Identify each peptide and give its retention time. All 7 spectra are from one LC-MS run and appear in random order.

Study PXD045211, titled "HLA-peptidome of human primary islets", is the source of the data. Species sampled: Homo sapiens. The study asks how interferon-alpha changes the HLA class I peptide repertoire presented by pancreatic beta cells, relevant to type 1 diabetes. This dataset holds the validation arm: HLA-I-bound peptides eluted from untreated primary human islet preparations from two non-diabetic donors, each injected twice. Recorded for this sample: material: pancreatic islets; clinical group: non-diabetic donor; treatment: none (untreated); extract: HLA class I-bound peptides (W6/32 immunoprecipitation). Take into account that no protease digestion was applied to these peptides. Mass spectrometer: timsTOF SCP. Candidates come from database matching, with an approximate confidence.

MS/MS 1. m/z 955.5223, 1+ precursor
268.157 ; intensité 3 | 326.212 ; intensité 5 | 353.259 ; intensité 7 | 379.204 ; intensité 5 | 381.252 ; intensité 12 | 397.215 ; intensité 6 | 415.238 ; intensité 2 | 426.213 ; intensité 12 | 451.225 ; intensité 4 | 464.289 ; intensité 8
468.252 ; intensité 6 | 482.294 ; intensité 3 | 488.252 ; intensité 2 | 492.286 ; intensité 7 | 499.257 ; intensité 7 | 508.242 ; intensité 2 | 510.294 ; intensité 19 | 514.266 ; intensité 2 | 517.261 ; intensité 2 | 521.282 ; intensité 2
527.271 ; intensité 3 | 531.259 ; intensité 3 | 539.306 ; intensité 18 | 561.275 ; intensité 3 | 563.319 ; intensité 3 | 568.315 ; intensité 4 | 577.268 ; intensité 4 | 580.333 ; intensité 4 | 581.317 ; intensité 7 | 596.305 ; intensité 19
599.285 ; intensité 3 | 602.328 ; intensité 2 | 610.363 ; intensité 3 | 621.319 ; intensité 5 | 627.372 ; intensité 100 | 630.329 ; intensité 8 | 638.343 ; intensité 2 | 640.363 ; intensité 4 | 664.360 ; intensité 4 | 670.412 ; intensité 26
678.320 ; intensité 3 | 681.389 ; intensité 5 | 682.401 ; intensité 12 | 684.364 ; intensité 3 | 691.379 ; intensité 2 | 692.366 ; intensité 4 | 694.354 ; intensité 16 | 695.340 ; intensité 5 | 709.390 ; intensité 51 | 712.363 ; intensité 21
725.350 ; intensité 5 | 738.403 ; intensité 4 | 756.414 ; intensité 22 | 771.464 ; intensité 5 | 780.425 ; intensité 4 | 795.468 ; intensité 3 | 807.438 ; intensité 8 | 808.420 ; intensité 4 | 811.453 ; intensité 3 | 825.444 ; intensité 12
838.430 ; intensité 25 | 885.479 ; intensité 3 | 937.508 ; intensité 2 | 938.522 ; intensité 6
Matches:
1. AQEPLGLEV 0.99
Peak identities:
ion	m/z
internal PLGL	381.252
internal EPLG	397.215
internal QEPL	468.252
internal PLGLE	510.294
a(6)	568.315
b(6)	596.305
y(6)	627.372
a(7)	681.389
b(7)-H2O	691.379
b(7)-NH3	692.366
b(7)	709.390
y(7)-H2O	738.403
y(7)	756.414
b(8)	838.430
p-H2O	937.508
Elution time: 51.3 minutes

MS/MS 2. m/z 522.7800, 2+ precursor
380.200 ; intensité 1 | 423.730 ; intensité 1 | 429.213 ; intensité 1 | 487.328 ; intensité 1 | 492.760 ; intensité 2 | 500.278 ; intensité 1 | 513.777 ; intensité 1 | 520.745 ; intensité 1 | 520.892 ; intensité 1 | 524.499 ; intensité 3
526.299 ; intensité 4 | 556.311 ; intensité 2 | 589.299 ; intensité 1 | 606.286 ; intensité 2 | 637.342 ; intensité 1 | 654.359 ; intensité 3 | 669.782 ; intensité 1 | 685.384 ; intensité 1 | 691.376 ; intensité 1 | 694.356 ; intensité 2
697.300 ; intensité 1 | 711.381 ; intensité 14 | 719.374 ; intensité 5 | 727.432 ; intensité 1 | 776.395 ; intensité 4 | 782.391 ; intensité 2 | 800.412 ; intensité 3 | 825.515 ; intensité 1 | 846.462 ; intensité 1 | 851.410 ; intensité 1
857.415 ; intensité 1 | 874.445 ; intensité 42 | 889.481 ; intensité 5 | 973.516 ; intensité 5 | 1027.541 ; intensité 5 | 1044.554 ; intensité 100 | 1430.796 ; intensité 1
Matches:
1. AVYGQKEIH 0.99
Peak identities:
ion	m/z
y(3)-H2O	380.200
y(7)-NH3²⁺	429.213
p-H2O²⁺	513.777
y(4)	526.299
y(5)	654.359
y(6)-NH3	694.356
y(6)	711.381
b(7)	776.395
y(7)-NH3	857.415
y(7)	874.445
b(8)	889.481
y(8)	973.516
p	1044.554
Elution time: 11.5 minutes

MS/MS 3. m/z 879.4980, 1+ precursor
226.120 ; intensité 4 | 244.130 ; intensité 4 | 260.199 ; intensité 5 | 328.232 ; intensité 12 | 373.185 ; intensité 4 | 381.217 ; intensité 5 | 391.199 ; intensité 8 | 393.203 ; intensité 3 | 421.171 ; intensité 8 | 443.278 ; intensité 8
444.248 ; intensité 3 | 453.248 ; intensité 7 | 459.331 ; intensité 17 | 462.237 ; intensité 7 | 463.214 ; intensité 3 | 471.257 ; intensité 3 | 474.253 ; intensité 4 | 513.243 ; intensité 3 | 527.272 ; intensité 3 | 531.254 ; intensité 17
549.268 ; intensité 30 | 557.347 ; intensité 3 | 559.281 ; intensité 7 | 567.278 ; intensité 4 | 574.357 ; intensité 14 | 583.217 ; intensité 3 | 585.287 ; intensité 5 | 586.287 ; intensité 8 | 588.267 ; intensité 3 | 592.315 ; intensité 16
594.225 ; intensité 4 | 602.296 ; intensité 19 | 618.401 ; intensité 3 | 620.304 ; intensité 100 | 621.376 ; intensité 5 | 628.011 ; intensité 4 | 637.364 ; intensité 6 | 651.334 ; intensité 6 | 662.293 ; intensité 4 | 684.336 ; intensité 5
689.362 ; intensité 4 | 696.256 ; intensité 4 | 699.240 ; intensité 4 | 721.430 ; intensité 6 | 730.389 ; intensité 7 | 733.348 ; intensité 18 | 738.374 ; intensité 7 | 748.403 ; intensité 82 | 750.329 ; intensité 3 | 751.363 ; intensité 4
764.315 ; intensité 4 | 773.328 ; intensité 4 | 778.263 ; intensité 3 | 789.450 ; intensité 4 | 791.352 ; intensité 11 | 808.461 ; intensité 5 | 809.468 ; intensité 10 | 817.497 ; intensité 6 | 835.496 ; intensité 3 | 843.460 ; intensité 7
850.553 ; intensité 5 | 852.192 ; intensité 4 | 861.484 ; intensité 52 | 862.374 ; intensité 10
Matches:
1. ASFDKAKL 0.99
Peak identities:
ion	m/z
internal DK	244.130
y(2)	260.199
internal KAK	328.232
internal FDK	391.199
b(4)	421.171
y(4)	459.331
internal FDKA	462.237
b(5)-H2O	531.254
b(5)	549.268
y(5)	574.357
a(6)	592.315
b(6)-H2O	602.296
b(6)	620.304
y(6)	721.430
b(7)-H2O	730.389
b(7)	748.403
y(7)	808.461
p-H2O	861.484
Elution time: 8.9 minutes

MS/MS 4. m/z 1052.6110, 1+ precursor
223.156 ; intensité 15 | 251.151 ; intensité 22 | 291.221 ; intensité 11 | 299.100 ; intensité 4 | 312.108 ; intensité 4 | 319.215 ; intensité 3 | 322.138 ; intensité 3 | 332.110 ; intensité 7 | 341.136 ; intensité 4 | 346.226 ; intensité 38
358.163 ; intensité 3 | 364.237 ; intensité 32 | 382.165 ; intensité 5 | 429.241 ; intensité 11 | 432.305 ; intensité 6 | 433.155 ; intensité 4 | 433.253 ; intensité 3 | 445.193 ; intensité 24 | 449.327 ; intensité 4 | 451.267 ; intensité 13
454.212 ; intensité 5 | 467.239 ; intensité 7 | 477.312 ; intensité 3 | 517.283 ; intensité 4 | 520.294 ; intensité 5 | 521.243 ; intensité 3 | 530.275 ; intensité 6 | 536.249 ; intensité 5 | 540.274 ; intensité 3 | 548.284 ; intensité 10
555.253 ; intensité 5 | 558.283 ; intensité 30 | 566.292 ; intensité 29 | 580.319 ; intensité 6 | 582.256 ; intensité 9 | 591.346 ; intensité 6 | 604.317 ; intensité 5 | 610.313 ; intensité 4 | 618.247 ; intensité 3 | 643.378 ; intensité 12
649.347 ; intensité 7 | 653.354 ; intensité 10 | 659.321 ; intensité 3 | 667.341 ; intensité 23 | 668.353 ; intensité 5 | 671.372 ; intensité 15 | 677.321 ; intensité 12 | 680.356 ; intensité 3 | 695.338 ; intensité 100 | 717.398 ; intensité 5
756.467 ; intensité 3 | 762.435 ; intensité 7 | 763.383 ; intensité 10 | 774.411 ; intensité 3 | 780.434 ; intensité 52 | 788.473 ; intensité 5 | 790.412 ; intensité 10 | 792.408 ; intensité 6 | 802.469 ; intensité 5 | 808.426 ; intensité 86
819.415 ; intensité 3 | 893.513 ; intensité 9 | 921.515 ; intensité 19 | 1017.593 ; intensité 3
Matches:
1. HLLSDELLL 0.99
Peak identities:
ion	m/z
a(2)	223.156
b(2)	251.151
internal SDE	332.110
internal DEL	358.163
b(3)	364.237
internal LLSD	429.241
b(4)-H2O	433.253
internal LSDE	445.193
b(4)	451.267
b(5)-H2O	548.284
b(5)	566.292
a(6)	667.341
a(6) iso1	668.353
y(6)-H2O	671.372
b(6)-H2O	677.321
b(6)	695.338
a(7)	780.434
b(7)-H2O	790.412
y(7)	802.469
b(7)	808.426
a(8)	893.513
b(8)	921.515
Elution time: 59.4 minutes

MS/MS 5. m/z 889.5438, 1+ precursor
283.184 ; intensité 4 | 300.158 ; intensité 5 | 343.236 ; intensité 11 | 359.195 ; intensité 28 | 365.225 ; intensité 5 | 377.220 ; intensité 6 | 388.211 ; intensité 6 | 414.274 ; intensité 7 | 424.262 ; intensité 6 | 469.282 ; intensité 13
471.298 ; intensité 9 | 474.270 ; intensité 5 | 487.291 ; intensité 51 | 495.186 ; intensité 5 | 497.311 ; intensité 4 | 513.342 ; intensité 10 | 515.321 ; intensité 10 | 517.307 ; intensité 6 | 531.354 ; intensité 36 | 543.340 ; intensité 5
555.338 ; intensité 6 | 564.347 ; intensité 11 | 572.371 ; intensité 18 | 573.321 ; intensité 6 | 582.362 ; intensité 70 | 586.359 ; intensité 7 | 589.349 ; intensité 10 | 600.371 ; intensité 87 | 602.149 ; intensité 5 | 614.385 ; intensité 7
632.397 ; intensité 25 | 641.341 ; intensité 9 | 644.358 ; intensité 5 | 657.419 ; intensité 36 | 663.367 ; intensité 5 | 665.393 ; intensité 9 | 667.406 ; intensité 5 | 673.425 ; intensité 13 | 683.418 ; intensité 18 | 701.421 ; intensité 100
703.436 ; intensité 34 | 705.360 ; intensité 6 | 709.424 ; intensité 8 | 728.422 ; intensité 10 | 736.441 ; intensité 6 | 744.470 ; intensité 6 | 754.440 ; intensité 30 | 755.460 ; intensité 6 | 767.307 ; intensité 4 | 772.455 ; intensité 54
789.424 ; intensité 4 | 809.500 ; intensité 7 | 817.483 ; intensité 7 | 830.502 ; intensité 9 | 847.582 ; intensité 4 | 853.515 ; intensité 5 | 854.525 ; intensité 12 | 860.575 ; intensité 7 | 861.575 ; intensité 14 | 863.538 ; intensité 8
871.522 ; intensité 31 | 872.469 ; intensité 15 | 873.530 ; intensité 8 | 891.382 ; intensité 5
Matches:
1. SVATKLTAV 0.99
Peak identities:
ion	m/z
internal TKL	343.236
b(4)	359.195
internal ATKL	414.274
b(5)-H2O	469.282
b(5)	487.291
y(5)-H2O	513.342
y(5)	531.354
a(6)	572.371
b(6)-H2O	582.362
b(6)	600.371
y(6)-H2O	614.385
y(6)	632.397
a(7)	673.425
b(7)-H2O	683.418
b(7)	701.421
y(7)	703.436
a(8)	744.470
b(8)-H2O	754.440
b(8)	772.455
p-H2O	871.522
Elution time: 27.3 minutes

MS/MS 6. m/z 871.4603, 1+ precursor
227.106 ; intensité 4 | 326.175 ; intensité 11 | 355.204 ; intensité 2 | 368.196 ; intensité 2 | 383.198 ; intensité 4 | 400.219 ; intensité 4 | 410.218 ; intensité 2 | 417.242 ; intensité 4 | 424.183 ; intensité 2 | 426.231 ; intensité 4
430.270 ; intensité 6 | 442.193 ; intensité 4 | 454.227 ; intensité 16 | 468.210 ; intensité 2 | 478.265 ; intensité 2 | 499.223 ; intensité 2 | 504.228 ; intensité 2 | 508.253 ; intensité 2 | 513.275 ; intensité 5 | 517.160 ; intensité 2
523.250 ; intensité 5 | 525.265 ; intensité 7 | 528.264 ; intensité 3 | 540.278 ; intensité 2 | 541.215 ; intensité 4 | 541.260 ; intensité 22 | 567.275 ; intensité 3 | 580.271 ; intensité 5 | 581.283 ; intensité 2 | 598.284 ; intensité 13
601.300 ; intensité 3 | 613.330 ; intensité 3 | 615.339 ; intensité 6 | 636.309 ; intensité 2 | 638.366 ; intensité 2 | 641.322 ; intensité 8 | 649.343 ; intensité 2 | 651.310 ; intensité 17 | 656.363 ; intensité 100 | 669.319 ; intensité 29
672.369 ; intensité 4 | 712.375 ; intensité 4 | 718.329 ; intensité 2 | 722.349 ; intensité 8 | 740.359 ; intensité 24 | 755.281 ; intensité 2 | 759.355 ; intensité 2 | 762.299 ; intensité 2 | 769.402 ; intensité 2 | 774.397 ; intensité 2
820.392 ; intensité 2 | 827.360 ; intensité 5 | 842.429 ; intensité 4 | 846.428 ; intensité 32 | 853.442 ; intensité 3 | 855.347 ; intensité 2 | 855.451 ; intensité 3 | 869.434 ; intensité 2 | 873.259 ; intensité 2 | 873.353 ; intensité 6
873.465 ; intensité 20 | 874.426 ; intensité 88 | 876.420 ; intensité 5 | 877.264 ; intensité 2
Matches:
1. SQPEVGAAI 0.99
Peak identities:
ion	m/z
internal PE	227.106
internal PEV	326.175
internal PEVG	383.198
b(4)-H2O	424.183
y(5)	430.270
b(4)	442.193
internal QPEV	454.227
a(5)	513.275
b(5)-H2O	523.250
internal PEVGAA	525.265
b(5)	541.260
b(6)-H2O	580.271
b(6)-H2O iso1	581.283
b(6)	598.284
a(7)	641.322
b(7)-H2O	651.310
y(7)	656.363
b(7)	669.319
b(8)-H2O	722.349
b(8)	740.359
p-H2O	853.442
Elution time: 33.6 minutes

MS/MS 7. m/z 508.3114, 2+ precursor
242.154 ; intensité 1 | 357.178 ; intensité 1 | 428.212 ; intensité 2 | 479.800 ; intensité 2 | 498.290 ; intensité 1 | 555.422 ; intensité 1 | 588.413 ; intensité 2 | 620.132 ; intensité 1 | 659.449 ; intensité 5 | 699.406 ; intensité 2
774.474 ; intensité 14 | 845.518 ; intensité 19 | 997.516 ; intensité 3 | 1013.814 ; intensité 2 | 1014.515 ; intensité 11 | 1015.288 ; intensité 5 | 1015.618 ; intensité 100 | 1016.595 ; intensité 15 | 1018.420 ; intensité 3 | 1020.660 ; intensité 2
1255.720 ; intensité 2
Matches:
1. GLADASLLKK 0.99
Peak identities:
ion	m/z
b(3)	242.154
b(4)	357.178
b(5)	428.212
y(9)²⁺	479.800
y(5)	588.413
y(6)	659.449
y(7)	774.474
y(8)	845.518
p	1015.618
Elution time: 38.4 minutes